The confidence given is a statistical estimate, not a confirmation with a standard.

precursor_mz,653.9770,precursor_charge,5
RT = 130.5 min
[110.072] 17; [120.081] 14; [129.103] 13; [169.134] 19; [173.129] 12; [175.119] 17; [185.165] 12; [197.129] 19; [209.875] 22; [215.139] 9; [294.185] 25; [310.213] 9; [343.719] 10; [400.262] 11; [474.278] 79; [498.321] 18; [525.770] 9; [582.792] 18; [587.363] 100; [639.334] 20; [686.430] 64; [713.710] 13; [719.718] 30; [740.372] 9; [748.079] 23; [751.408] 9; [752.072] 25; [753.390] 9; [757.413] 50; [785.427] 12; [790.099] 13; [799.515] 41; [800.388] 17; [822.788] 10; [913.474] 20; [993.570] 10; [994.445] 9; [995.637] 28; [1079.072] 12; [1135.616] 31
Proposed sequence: IEASRNELHNLLDKPQLQGIPVLVLGNKR via the M+1 peak, probability 90%
Formula: C144H246N44O42; Monoisotopic mass: 3263.8466 Da; Share of listed intensity explained: 78%; Backbone bonds with an ion: 13 of 28; Protein's organism: Homo sapiens; Neutral mass: 3264.849 Da (M+1 peak); Order taken from the database: I1-E7, L12-D13, K14-G19, P21-V22, G26-K28
Peaks accounted for: [(587.363, "y5"), (474.278, "y4"), (686.430, "y6"), (757.413, "b20(3+)"), (799.515, "y7"), (1135.616, "b20(2+)"), (719.718, "b19(3+)"), (995.637, "y9"), (294.185, "y5(2+)"), (913.474, "b8"), (639.334, "b11(2+)"), (169.134, "int. PV-CO"), (197.129, "int. PV"), (582.792, "b10(2+)"), (498.321, "y9(2+)"), (175.119, "y1"), (800.388, "b7"), (110.072, "imm H"), (1079.072, "b19(2+)"), (400.262, "y7(2+)"), (822.788, "b22(3+)"), (343.719, "y6(2+)"), (753.390, "b13(2+)"), (215.139, "a2"), (310.213, "int. IPV"), (525.770, "b9(2+)")]

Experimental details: The biological source of the sample is Homo sapiens. Recorded for this sample: material: stimulated saliva; extract: LysC and trypsin digest; method: nano-LC C18 reversed phase, Q Exactive HF, top12 DDA HCD. Protease: trypsin. Peptides were fragmented with HCD.